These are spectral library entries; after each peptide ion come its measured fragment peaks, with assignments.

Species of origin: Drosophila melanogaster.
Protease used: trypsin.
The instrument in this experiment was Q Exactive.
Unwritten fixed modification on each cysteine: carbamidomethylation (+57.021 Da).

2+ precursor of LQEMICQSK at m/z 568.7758
(119.022,2);
(122.157,2);
(129.102,11) (y1-H2O+);
(130.086,3) (y1-NH3+);
(131.118,25);
(133.043,10) (imm. C(cam));
(136.075,2);
(147.113,3) (y1+);
(157.134,45);
(175.118,5);
(178.064,6);
(180.102,12);
(185.128,37);
(198.089,2);
(199.181,5);
(202.331,2);
(208.097,6);
(212.675,2);
(213.088,2);
(225.124,11) (b2-NH3+);
(234.144,3) (y2+);
(240.891,2);
(242.150,18) (b2+);
(261.092,3);
(264.083,2);
(274.122,3);
(289.096,13);
(289.130,3);
(298.212,3);
(307.144,24);
(344.190,4) (y3-H2O+);
(362.203,5) (y3+);
(371.191,8) (b3+);
(398.739,2);
(405.107,2);
(420.645,4);
(436.187,4);
(439.748,3);
(475.258,3);
(477.187,14);
(503.731,16);
(522.232,27) (y4+);
(534.151,3);
(536.292,3);
(547.215,3);
(551.758,3);
(565.226,13);
(588.339,3);
(635.315,13) (y5+);
(680.254,31);
(690.239,3);
(766.352,15) (y6+);
(822.282,5);
(823.261,7);
(840.286,100);
(848.429,4);
(849.422,13);
(859.644,4);
(875.450,16);
(878.396,7);
(895.398,50) (y7+);
(953.369,71);
(1006.436,6) (y8-NH3+);
(1007.428,15)
P(correct): 99%

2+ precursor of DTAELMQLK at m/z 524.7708
(101.071,9) (imm. Q);
(102.055,25) (imm. E);
(104.054,11) (imm. M);
(110.072,56);
(120.081,37);
(126.055,9);
(128.107,7);
(129.066,8);
(130.086,21) (y1-NH3+);
(136.076,11);
(144.065,75);
(147.113,44) (y1+);
(147.656,6);
(153.067,6);
(155.081,8) (int(TA-H2O));
(171.077,13);
(173.092,23) (int(TA));
(173.128,35);
(175.119,30);
(185.165,9);
(187.144,21);
(189.087,100) (a2+);
(195.076,6);
(199.072,92) (b2-H2O+);
(201.087,22) (int(AE));
(201.123,22);
(212.104,6);
(215.139,7) (int(EL-CO));
(217.083,48) (b2+);
(229.117,7);
(243.134,11) (int(EL));
(257.197,46);
(260.105,19) (int(MQ));
(260.197,34) (y2+);
(270.108,57) (b3-H2O+);
(288.121,10) (b3+);
(308.169,9);
(314.171,10) (int(AEL));
(316.152,7);
(335.147,7);
(357.672,11);
(371.232,14) (y3-NH3+);
(373.191,38) (int(LMQ));
(374.388,6);
(388.253,14) (y3+);
(418.160,6);
(422.210,7);
(466.758,8);
(467.366,7);
(503.288,9);
(519.299,59) (y4+);
(577.272,16);
(595.271,9);
(598.780,13);
(621.299,14);
(632.378,87) (y5+);
(635.394,45);
(714.332,35);
(761.421,51) (y6+);
(785.409,15);
(813.400,12);
(832.458,88) (y7+);
(873.078,11);
(875.479,11)
P(correct): 99%